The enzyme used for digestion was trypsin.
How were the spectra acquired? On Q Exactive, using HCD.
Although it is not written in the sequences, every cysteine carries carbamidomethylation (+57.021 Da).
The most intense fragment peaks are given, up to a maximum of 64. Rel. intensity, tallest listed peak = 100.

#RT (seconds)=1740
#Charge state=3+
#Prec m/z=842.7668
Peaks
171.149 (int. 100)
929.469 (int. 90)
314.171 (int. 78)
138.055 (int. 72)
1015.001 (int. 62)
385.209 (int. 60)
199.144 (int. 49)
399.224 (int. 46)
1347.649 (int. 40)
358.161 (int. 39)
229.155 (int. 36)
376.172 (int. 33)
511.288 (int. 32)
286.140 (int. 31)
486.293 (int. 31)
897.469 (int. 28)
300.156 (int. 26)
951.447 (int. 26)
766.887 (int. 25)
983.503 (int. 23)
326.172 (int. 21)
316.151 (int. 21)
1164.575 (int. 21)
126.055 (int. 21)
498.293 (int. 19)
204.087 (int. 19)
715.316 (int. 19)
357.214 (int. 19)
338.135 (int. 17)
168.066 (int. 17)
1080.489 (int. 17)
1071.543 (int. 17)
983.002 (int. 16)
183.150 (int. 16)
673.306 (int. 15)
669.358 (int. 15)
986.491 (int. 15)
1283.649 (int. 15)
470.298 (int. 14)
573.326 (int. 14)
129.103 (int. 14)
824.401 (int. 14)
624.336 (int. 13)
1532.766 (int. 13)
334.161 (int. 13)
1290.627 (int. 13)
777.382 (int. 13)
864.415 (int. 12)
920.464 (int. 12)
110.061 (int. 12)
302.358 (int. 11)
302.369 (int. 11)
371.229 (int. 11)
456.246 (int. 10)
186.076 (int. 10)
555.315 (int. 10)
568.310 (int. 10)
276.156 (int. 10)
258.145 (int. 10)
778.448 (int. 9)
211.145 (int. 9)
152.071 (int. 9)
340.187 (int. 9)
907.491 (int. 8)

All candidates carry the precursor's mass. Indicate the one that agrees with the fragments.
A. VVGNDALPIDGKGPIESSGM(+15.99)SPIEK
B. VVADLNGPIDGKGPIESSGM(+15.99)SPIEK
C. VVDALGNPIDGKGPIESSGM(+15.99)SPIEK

C: VVDALGNPIDGKGPIESSGM(+15.99)SPIEK. Matched ions (b and y): 16 for A, 20 for B and 23 for C.

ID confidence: 0.99
What each peak is:
- y(2), 276.156
- y(4), 486.293
- y(5), 573.326
- y(7), 777.382
- y(8), 864.415
- y(9), 951.447
- y(10), 1080.489
- y(12), 1290.627
- y(13), 1347.649
- y(15), 1532.766
- y(15)^2, 766.887
- y(16)^2, 824.401
- y(18)^2, 929.469
- y(19)^2, 986.491
- y(20)^2, 1015.001
- y(21)^2, 1071.543
- y(23)^2, 1164.575
- b(2), 199.144
- b(3), 314.171
- b(4), 385.209
- b(5), 498.293
- b(6), 555.315
- b(7), 669.358
- y(1)-H2O, 129.103
- y(2)-H2O, 258.145
- y(3)-H2O, 371.229
- y(13)-CH4SO, 1283.649
- y(18)-CH4SO^2, 897.469
- y(18)-H2O^2, 920.464
- y(20)-CH4SO^2, 983.002
- a(2), 171.149
- a(4), 357.214
- a(5), 470.298
- int PI-CO, 183.150
- int PI, 211.145
- int VDA, 286.140
- int DAL, 300.156
- int PID, 326.172
- int PIE, 340.187
- int VDAL, 399.224
- int PIDGK, 511.288
- int PIDGKG, 568.310
- y(20)-CH4SO^2 13C, 983.503